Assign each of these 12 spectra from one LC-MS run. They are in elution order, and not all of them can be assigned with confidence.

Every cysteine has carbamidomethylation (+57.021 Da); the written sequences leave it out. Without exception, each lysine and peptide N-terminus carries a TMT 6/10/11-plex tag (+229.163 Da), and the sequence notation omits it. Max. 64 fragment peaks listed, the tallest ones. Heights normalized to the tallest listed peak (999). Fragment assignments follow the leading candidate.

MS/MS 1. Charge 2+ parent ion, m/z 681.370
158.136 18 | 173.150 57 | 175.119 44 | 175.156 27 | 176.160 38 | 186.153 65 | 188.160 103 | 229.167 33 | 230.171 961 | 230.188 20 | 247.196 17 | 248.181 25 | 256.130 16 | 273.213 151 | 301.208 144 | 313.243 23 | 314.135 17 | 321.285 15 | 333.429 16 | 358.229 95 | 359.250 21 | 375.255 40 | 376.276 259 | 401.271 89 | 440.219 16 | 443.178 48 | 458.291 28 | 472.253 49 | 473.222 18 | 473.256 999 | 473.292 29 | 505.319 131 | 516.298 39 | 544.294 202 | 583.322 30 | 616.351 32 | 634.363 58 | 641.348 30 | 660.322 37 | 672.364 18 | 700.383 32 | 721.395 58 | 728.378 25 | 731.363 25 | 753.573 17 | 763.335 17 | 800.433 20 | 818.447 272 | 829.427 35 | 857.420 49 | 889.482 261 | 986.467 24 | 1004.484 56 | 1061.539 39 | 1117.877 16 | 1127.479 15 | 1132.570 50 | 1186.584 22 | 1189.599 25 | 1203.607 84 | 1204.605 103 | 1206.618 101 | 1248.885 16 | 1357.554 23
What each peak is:
376.276: y1
505.319: y2
634.363: y3
721.395: y4
818.447: y5
889.482: y6
1061.539: y8
301.208: b1
358.229: b2
473.256: b3
544.294: b4
641.348: b5
728.378: b6
857.420: b7
986.467: b8
359.250: y1-NH3
616.351: y3-H2O
800.433: y5-H2O
273.213: a1
516.298: a4
700.383: a6
829.427: a7
672.364: precursor-H2O(2+)
256.130: internal APS
314.135: internal PSE
443.178: internal PSEE
230.171: tag ion
Proposed sequence: AGDAPSEEK
ID confidence: 0.99
Modifications: only the fixed ones

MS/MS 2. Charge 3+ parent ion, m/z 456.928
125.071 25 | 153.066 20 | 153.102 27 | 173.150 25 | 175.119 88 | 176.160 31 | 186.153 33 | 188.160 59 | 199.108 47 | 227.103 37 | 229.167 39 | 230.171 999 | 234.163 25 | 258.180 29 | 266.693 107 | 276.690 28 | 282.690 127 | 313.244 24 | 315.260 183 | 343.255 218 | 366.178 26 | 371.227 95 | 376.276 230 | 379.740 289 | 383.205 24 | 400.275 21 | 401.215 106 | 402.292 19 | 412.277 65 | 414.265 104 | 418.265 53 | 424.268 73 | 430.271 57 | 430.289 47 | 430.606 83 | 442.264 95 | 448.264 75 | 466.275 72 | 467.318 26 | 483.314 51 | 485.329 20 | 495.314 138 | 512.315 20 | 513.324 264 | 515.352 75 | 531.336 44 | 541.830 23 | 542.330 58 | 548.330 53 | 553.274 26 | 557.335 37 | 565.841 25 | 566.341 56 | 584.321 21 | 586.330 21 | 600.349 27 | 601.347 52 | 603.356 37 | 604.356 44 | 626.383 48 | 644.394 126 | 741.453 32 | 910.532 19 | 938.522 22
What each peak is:
376.276: y1
266.693: y2(2+)
379.740: y4(2+)
343.255: b1
430.289: b2
515.352: y2-NH3
258.180: y2-NH3(2+)
644.394: y3-NH3
741.453: y4-NH3
371.227: y4-NH3(2+)
412.277: b2-H2O
513.324: b3-H3PO4
448.264: b6-H3PO4(2+)
315.260: a1
402.292: a2
424.268: precursor-H3PO4(3+)
383.205: internal PER
230.171: tag ion
Proposed sequence: IST(+79.97)PERK
ID confidence: 0.70
Other candidates: IS(+79.97)TPERK (0.30)
These differ only in where the modification sits.

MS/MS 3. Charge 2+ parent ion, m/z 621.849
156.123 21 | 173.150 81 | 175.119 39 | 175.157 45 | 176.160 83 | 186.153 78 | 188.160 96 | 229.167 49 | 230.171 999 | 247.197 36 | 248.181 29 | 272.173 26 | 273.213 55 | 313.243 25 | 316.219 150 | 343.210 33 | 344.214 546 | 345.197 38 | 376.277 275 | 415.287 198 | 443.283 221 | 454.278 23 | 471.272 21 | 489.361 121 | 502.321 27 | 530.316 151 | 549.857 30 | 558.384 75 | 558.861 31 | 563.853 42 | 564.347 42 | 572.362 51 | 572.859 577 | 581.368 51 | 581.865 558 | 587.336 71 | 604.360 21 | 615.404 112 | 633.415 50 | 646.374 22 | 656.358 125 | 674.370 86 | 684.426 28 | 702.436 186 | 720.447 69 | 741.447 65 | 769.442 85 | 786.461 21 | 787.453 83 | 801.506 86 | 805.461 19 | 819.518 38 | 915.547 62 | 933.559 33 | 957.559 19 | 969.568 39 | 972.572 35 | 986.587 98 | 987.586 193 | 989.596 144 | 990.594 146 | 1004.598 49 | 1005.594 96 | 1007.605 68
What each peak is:
376.277: y1
489.361: y2
656.358: y3
344.214: b1
443.283: b2
530.316: b3
587.336: b4
558.384: y3-H3PO4
615.404: y4-H3PO4
702.436: y5-H3PO4
801.506: y6-H3PO4
769.442: b6-H3PO4
316.219: a1
415.287: a2
502.321: a3
572.859: precursor-H3PO4(2+)
230.171: tag ion
Proposed sequence: NVSGS(+79.97)LK
ID confidence: 0.98
Modifications: phosphorylation on S5

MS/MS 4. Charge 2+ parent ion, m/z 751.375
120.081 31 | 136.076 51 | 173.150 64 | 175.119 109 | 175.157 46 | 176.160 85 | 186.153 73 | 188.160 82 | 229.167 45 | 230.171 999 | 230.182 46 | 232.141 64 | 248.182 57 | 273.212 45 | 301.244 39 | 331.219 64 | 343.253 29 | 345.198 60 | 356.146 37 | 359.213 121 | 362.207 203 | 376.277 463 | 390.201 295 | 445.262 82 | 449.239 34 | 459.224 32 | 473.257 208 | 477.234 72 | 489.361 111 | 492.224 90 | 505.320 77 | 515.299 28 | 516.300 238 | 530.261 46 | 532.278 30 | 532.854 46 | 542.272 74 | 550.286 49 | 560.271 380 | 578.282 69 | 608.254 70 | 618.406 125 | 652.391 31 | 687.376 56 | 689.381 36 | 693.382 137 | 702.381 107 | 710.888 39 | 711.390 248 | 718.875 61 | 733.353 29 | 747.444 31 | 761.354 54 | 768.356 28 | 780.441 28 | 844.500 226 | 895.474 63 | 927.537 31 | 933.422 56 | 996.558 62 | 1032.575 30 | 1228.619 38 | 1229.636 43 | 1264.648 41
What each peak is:
376.277: y1
489.361: y2
618.406: y3
747.444: y4
844.500: y5
390.201: b1
477.234: b2
927.537: y6-H3PO4
459.224: b2-H2O
560.271: b3-H3PO4
362.207: a1
449.239: a2
702.381: precursor-H3PO4(2+)
356.146: internal PEE
230.171: tag ion
Proposed sequence: CST(+79.97)PEEIK
ID confidence: 0.99
Modifications: phosphorylation on T3

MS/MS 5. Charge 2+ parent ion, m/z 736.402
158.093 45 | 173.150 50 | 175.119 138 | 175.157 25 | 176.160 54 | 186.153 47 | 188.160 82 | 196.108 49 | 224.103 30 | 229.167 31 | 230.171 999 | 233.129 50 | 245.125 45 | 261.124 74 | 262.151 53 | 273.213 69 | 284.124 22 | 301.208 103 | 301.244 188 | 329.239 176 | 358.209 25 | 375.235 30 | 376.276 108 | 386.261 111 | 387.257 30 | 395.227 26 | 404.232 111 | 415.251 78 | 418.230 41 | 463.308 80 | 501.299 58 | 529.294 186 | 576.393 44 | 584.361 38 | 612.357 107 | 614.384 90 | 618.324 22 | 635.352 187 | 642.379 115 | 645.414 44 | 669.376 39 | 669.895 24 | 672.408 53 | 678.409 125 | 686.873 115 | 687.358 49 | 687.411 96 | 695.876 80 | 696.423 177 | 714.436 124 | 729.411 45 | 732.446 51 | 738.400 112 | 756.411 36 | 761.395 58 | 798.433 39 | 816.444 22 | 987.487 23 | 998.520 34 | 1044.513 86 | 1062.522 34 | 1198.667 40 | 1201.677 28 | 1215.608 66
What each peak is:
376.276: y1
463.308: y2
576.393: y3
301.208: b1
415.251: b2
529.294: b3
642.379: b4
729.411: b5
645.414: y4-H3PO4
732.446: y5-H3PO4
798.433: b6-H3PO4
273.213: a1
387.257: a2
501.299: a3
614.384: a4
687.411: precursor-H3PO4(2+)
230.171: tag ion
Proposed sequence: ANNLSS(+79.97)LSK
ID confidence: 0.98
Modifications: phosphorylation on S6

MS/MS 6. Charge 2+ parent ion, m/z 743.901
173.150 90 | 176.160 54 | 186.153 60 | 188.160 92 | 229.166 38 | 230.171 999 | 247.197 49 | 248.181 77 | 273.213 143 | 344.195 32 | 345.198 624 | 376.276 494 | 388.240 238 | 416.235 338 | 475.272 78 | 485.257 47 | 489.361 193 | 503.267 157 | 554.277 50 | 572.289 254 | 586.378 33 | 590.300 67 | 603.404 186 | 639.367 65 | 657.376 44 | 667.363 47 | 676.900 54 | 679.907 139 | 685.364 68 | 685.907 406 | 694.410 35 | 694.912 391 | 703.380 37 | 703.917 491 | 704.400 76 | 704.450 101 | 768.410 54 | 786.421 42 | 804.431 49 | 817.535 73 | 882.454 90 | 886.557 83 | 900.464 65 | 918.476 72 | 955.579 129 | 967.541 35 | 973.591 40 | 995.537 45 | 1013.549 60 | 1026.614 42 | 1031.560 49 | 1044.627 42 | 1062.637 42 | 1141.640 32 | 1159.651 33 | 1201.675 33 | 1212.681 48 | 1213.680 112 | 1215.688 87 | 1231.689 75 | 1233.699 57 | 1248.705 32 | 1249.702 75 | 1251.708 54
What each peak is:
376.276: y1
489.361: y2
603.404: y3
704.450: y4
817.535: y5
345.198: b1
416.235: b2
503.267: b3
586.378: y3-NH3
886.557: y6-H3PO4
973.591: y7-H3PO4
1044.627: y8-H3PO4
485.257: b3-H2O
572.289: b4-H3PO4
786.421: b6-H3PO4
900.464: b7-H3PO4
1013.549: b8-H3PO4
388.240: a2
475.272: a3
694.912: precursor-H3PO4(2+)
230.171: tag ion
Proposed sequence: DASS(+79.97)LTNLK
ID confidence: 0.80
Other candidates: DASSLT(+79.97)NLK (0.15)
These differ only in where the modification sits.

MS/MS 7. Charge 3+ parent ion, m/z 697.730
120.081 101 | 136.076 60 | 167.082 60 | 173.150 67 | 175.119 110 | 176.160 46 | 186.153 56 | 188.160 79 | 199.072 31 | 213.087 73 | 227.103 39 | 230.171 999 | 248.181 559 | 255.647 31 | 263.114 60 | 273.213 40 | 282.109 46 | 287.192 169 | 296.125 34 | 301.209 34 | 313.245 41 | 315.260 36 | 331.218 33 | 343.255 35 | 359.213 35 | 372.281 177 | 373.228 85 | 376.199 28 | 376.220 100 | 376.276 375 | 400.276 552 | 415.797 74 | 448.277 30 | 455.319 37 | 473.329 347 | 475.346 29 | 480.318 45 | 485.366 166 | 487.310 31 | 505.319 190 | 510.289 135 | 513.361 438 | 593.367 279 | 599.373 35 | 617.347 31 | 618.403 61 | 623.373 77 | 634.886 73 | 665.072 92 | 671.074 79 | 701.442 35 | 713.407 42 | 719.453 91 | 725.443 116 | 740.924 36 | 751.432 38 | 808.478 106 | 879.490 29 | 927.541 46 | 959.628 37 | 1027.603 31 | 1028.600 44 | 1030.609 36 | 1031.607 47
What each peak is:
376.276: y1
473.329: y2
415.797: y3(2+)
959.628: y4
480.318: y4(2+)
593.367: y6(2+)
287.192: b1
400.276: b2
513.361: b3
725.443: b5
455.319: y2-H2O
634.886: y7-H3PO4(2+)
740.924: y9-H3PO4(2+)
808.478: b6-H3PO4
372.281: a2
485.366: a3
665.072: precursor-H3PO4(3+)
213.087: internal PD
227.103: internal PE
487.310: internal EK
713.407: internal PEEK
230.171: tag ion
Proposed sequence: GLIPDT(+79.97)PEEKPK
ID confidence: 0.99
Modifications: phosphorylation on T6

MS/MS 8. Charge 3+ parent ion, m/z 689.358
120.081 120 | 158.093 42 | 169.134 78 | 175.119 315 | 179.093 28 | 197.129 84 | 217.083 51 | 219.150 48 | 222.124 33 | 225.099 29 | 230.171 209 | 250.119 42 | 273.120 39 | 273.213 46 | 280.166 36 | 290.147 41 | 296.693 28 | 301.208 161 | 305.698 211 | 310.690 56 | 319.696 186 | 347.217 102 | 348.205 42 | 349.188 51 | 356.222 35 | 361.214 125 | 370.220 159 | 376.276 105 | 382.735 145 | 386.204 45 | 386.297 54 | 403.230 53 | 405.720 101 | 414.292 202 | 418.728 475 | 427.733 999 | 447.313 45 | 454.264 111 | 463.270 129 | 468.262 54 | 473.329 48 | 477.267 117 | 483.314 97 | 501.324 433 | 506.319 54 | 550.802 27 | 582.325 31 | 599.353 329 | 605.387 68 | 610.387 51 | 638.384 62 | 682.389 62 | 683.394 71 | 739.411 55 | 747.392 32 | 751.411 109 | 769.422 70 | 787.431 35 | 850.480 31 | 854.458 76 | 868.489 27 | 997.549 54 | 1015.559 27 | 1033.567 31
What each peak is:
175.119: y1
290.147: y2
403.230: y3
599.353: y5
301.208: b1
414.292: b2
501.324: b3
638.384: b4
319.696: b4(2+)
370.220: b5(2+)
854.458: b6
427.733: b6(2+)
477.267: b7(2+)
550.802: b8(2+)
158.093: y1-NH3
273.120: y2-NH3
386.204: y3-NH3
582.325: y5-NH3
682.389: y6-H3PO4
769.422: y7-H3PO4
868.489: y8-H3PO4
1015.559: y9-H3PO4
483.314: b3-H2O
310.690: b4-H2O(2+)
361.214: b5-H2O(2+)
418.728: b6-H2O(2+)
468.262: b7-H2O(2+)
273.213: a1
386.297: a2
473.329: a3
610.387: a4
169.134: internal PV-CO
197.129: internal PV
217.083: internal TD
225.099: internal SH
120.081: imm F
230.171: tag ion
Proposed sequence: AISHTDVFVST(+79.97)PVLDR
ID confidence: 0.90
Other candidates: AISHTDVFVS(+79.97)TPVLDR (0.05)
These differ only in where the modification sits.
Modifications: phosphorylation on T11

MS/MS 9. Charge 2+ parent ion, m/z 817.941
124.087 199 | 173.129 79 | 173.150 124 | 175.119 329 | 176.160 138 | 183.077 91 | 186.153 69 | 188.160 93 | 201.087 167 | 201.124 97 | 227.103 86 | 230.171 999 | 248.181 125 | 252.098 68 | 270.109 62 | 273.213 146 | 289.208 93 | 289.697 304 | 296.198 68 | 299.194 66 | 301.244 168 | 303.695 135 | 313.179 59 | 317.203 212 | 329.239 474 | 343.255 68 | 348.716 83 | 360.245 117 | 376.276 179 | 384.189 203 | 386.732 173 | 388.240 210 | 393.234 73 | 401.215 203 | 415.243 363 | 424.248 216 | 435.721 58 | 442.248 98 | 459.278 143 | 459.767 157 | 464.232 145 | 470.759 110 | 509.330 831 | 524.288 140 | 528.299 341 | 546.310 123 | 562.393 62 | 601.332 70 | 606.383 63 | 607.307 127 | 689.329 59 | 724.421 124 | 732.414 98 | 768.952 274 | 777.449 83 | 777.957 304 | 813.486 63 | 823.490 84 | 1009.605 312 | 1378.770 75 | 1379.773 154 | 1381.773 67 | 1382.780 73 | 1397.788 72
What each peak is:
175.119: y1
401.215: y3
601.332: y5
813.486: y7
1009.605: y9
317.203: b1
388.240: b2
459.278: b3
384.189: y3-NH3
528.299: b4-H3PO4
724.421: b6-H3PO4
823.490: b7-H3PO4
289.208: a1
360.245: a2
768.952: precursor-H3PO4(2+)
296.198: internal PVV
230.171: tag ion
Proposed sequence: SAAS(+79.97)PVVISIPER
ID confidence: 0.99
Modifications: phosphorylation on S4

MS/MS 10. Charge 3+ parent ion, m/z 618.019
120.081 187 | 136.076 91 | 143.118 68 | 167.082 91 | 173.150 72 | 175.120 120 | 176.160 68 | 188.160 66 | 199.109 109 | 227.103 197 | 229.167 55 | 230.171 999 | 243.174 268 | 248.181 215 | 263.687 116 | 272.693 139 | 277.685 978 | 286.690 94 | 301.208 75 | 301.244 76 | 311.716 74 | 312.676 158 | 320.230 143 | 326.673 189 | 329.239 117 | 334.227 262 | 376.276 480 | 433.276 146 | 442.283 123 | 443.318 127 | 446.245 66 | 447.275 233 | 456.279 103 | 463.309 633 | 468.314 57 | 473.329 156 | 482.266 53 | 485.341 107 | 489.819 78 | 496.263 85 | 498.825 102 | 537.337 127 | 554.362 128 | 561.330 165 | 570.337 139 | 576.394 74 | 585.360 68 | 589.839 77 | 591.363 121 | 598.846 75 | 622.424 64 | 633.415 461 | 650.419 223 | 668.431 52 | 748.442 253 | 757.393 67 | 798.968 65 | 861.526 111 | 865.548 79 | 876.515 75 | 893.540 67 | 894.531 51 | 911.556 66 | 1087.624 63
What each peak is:
376.276: y1
463.309: y2
576.394: y3
633.415: y4
748.442: y5
861.526: y6
1087.624: y8
329.239: b1
485.341: b2
243.174: b2(2+)
326.673: b3(2+)
496.263: b6(2+)
468.314: b2-NH3
554.362: b3-H3PO4
277.685: b3-H3PO4(2+)
334.227: b4-H3PO4(2+)
893.540: b6-H3PO4
447.275: b6-H3PO4(2+)
561.330: b8-H3PO4(2+)
589.839: b9-H3PO4(2+)
301.244: a1
585.360: precursor-H3PO4(3+)
199.109: internal PE-CO
227.103: internal PE
230.171: tag ion
Proposed sequence: VRS(+79.97)LPEIDGLSK
ID confidence: 0.99
Modifications: phosphorylation on S3

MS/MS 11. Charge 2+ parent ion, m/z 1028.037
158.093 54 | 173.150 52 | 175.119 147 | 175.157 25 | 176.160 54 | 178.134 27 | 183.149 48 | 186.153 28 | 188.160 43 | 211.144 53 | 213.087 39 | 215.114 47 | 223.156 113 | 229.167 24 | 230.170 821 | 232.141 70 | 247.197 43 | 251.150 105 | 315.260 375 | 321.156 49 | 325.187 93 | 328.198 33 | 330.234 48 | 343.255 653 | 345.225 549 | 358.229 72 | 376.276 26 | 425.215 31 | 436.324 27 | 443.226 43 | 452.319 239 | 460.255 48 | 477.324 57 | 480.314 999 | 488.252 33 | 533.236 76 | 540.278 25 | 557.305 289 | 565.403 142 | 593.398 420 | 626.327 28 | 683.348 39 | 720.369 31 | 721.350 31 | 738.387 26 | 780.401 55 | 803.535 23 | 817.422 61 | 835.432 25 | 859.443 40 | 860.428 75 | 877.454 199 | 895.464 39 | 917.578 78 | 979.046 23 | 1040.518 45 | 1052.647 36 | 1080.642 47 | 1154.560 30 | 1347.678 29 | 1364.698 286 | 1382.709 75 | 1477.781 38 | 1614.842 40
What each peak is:
175.119: y1
232.141: y2
345.225: y3
460.255: y4
557.305: y5
343.255: b1
480.314: b2
593.398: b3
803.535: b5
917.578: b6
1080.642: b7
158.093: y1-NH3
215.114: y2-NH3
328.198: y3-NH3
443.226: y4-NH3
540.278: y5-NH3
626.327: y6-H3PO4
683.348: y7-H3PO4
780.401: y8-H3PO4
877.454: y9-H3PO4
1040.518: y10-H3PO4
1154.560: y11-H3PO4
1364.698: y13-H3PO4
1477.781: y14-H3PO4
1614.842: y15-H3PO4
315.260: a1
452.319: a2
565.403: a3
1052.647: a7
979.046: precursor-H3PO4(2+)
183.149: internal LP-CO
211.144: internal LP
213.087: internal PD
223.156: internal HL-CO
251.150: internal HL
325.187: internal PLN
488.252: internal PLNY
230.170: tag ion
Proposed sequence: IHLPLNYPPGS(+79.97)PDLGR
ID confidence: 0.99
Modifications: phosphorylation on S11

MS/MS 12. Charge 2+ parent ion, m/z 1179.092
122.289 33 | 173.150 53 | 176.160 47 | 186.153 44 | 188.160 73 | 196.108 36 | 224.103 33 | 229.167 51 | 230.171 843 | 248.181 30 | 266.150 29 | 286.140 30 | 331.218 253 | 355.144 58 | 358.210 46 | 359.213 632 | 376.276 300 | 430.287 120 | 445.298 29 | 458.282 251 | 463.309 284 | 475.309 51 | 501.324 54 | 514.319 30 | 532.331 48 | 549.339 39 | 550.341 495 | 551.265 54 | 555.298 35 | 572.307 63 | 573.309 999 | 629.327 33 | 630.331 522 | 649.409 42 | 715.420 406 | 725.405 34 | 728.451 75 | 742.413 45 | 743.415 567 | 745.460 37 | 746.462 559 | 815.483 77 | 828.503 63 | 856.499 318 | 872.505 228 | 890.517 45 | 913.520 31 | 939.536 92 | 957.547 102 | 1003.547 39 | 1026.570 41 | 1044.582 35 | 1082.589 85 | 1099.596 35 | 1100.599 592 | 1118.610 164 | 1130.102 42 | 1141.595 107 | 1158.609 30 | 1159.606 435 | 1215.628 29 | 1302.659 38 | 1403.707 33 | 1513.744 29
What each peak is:
376.276: y1
463.309: y2
550.341: y3
649.409: y4
746.462: y5
359.213: b1
458.282: b2
573.309: b3
630.331: b4
743.415: b5
856.499: b6
957.547: b7
1044.582: b8
1159.606: b9
445.298: y2-H2O
532.331: y3-H2O
728.451: y5-H2O
815.483: y6-H3PO4
872.505: y7-H3PO4
1003.547: y8-H3PO4
1100.599: y9-H3PO4
1215.628: y10-H3PO4
1302.659: y11-H3PO4
1403.707: y12-H3PO4
555.298: b3-H2O
725.405: b5-H2O
939.536: b7-H2O
1026.570: b8-H2O
1141.595: b9-H2O
1513.744: b13-H3PO4
331.218: a1
430.287: a2
715.420: a5
828.503: a6
1130.102: precursor-H3PO4(2+)
286.140: internal DGL
230.171: tag ion
Proposed sequence: EVDGLLTSDPMGS(+79.97)PVSSK
ID confidence: 0.99
Modifications: phosphorylation on S13

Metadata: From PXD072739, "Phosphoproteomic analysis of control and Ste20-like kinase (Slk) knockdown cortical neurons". Sample from Mus musculus. The study asks which phosphorylation sites in mouse cortical neurons depend on the kinase SLK. Cultured neurons were transduced with control or shRNA against Slk lentivirus (5 replicates each), TMT10plex-labelled, combined, phospho-enriched and fractionated, so each run holds all conditions mixed. The sample: material: cultured cortical neurons; time: 14-15 days in vitro; medium: Basal Medium Eagle with B-27, FBS, glucose, L-glutamine; extract: phosphopeptide enrichment; mixed conditions: control vector (channels 126-128C) and Slk knockdown shRNA (channels 129N-131). Digest: trypsin. Fragment spectra were generated by HCD and measured on Q Exactive.